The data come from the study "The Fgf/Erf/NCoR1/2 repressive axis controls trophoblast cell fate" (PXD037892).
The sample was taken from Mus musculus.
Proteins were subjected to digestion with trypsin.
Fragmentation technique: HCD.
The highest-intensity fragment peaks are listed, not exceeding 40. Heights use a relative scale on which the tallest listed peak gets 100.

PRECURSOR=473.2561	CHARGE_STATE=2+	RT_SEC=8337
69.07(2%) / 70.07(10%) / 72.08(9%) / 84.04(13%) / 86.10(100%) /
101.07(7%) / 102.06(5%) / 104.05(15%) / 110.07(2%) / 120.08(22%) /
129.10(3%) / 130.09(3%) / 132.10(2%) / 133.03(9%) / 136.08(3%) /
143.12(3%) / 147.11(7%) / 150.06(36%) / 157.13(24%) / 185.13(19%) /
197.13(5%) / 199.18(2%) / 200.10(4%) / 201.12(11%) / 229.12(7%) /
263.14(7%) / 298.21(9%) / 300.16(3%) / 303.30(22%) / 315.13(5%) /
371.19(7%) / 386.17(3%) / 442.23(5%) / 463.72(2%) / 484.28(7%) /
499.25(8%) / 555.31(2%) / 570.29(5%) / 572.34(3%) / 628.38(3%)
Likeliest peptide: ALLADAQIM
How sure: 99%
Modifications: none | Molecular formula: C41H72N10O13S | Cleavages seen: 6 of 8 | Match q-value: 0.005 | Protein match: Unconventional myosin-XVIIIa (Myo18a, Q9JMH9) | Precursor neutral mass: 944.498 Da | Peptide ends: one end was not made by the enzyme
Fragment assignments:
mz,ion
150.06,y1+
263.14,y2+
185.13,b2+
298.21,b3+
484.28,b5+
555.31,b6+
157.13,a2+
200.10,AQ internal
300.16,LAD internal
315.13,DAQ internal
371.19,LADA internal
386.17,ADAQ internal
84.04,Imm-Q-NH3
86.10,Imm-L/I
101.07,Imm-Q
104.05,Imm-M